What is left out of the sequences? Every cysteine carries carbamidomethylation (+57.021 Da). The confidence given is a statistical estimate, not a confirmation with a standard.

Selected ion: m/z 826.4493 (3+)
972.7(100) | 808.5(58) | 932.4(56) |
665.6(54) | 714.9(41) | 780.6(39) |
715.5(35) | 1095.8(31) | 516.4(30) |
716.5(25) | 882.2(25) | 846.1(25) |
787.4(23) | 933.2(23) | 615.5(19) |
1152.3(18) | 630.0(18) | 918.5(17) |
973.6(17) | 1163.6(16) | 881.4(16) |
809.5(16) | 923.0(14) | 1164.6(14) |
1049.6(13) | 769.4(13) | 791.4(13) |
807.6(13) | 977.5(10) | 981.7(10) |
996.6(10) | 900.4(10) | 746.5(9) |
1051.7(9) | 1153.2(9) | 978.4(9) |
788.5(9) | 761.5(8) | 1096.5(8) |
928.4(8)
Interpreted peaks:
| m/z | ion |
|---|---|
| 516.4 | y4 |
| 615.5 | y5 +V |
| 716.5 | y6 +T |
| 787.4 | y7 +A |
| 918.5 | y8 +M |
| 1049.6 | y9 +M |
| 769.4 | b7 |
| 996.6 | b10 +AGV |
| 630.0 | b12++ +YV |
| 665.6 | b13++ +A |
| 714.9 | b14++ +V |
| 780.6 | b15++ +M |
| 881.4 | b17++ +MA |
| 932.4 | b18++ +T |
| 981.7 | b19++ +V |
| 1095.8 | b21++ +EV |
| 1152.3 | b22++ +L |
| 923.0 | b18-H2O++ |
| 972.7 | b19-H2O++ |
| 846.1 | b16++ or y16-H2O++ |
| 788.5 | y7 isotope |
Matches: {"IPVNPFTAGVYVAVMMATVEVLR": "90%"}
Mods: none; Molecular formula: C114H185N27O30S2; Monoisotopic mass: 2476.3222 Da; Explained intensity: 65%; Backbone bonds with an ion: 12 of 22; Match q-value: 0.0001; Source protein: Acetohydroxy-acid reductoisomerase (CHLRE_10g434750v5, A8IAT4); Residues: 407-429; Protein's organism: Chlamydomonas reinhardtii; Precursor neutral mass: 2476.326 Da; Residues whose order the peaks leave open: I1-T7, A8-V10, Y11-V12, E20-V21

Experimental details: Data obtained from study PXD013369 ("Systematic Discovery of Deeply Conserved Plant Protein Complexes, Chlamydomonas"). Sample source (organism): Chlamydomonas reinhardtii. Conditions of this sample: run type: fraction series; material: whole cells; fraction: 50. Proteolysis: trypsin. The fragmentation method was CID. Fragment masses are of low resolution, good to about 0.5 m/z.